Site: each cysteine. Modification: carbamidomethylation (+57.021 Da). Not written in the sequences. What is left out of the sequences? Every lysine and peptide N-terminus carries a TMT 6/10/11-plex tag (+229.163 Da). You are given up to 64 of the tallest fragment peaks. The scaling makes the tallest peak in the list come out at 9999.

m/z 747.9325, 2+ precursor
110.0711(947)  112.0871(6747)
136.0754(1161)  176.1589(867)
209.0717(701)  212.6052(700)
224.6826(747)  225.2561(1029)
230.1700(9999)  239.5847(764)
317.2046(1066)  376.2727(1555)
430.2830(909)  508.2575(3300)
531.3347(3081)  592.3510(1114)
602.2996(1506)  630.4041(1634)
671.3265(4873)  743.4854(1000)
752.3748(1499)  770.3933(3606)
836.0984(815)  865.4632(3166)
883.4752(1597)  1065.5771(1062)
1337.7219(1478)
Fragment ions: y1 +K = 376.27, y3 +SE = 592.35, y4 +C = 752.37, y5 +L = 865.46, y7 +TV = 1065.58, b1 +S = 317.20, b2 +L = 430.28, b3 +T = 531.33, b4 +V = 630.40, b5 +L = 743.49, intact tag = 230.17
Match: SLTVLCSEK, 99%
Elemental formula: C59[13C]8H117N13[15N]2O20S
Calculated monoisotopic mass: 1493.8529 Da
Error: -1.6 ppm
Backbone bonds with an ion: 7 of 8
Protein: Eukaryotic translation initiation factor 3 subunit J (EIF3J, O75822)
Residues: 202-210
Organism: Homo sapiens
Observed mass: 1493.850 Da
Peptide ends: one end was not made by the enzyme

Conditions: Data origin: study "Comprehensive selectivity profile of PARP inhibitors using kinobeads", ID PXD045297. This one is from Homo sapiens. The sample: material: lysate mix of HEK293, K-562, HepG2 cells and placenta; method: kinobeads pull-down, TMT labelled. For digestion, trypsin was used.